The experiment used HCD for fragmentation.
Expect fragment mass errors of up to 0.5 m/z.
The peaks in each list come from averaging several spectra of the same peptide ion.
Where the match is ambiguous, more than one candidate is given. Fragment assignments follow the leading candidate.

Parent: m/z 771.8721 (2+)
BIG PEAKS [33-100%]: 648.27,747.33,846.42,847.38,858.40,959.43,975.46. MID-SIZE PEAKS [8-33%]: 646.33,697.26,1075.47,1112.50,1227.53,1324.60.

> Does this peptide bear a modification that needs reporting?
The answer is no.

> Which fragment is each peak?
y6: 648.27
y7 +V: 747.33
y8 +V: 846.42
y9 +E: 975.46
y10 +H: 1112.50
y11 +D: 1227.53
y12 +P: 1324.60
b6: 697.26
y8 isotope: 847.38

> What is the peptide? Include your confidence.
AFPDHEVVMVEGGR
Match confidence: 99%

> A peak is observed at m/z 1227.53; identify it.
You are looking at y11 at m/z 1227.53, which corresponds to the last 11 residues (DHEVVMVEGGR), charge 1+.